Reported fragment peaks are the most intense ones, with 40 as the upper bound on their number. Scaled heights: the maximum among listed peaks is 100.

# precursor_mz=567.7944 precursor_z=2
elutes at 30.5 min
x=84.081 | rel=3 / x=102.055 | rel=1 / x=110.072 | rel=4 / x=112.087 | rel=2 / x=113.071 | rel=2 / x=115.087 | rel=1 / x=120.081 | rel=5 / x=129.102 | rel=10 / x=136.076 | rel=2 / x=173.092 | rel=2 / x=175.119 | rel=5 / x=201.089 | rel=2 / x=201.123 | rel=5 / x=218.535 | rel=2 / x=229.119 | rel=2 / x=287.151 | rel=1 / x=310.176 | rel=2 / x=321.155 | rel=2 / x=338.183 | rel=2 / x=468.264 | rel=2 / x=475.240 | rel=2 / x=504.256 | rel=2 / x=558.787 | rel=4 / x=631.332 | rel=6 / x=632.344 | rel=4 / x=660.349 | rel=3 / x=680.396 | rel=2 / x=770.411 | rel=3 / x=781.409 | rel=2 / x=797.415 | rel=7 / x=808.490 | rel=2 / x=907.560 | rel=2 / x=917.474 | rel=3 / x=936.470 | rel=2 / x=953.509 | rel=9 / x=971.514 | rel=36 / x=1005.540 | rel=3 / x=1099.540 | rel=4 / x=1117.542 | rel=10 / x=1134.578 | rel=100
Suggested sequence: EAFRGVHRY
ID confidence: 99%
Elemental formula: C51H75N17O13 | Protein: Chloride intracellular channel protein 1 (CLIC1, O00299) | Organism: Homo sapiens | Observed mass: 1133.574 Da | Residues whose order the peaks leave open: F3-R4, G5-V6
Explained peaks: 102.06 = a1, 110.07 = H immonium, 112.09 = R-NH3 immonium, 120.08 = F immonium, 136.08 = Y immonium, 173.09 = a2, 201.09 = b2, 321.16 = y2-NH3, 338.18 = y2, 475.24 = y3, 504.26 = b4, 558.79 = p-H2O^2+, 631.33 = y5, 660.35 = b6, 770.41 = y6-NH3, 797.42 = b7, 917.47 = y7-NH3, 953.51 = b8, 1005.54 = y8, 1134.58 = p

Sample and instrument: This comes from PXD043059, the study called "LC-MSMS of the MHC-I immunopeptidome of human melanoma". The sample was taken from Homo sapiens. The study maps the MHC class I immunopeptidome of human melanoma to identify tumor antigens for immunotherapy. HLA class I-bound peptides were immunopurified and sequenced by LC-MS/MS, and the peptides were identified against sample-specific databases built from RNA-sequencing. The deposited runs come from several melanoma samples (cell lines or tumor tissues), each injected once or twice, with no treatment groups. Experimental condition: extract: MHC class I immunoprecipitated peptides. Take into account that no protease digestion was applied to these peptides. Recorded on orbitrap.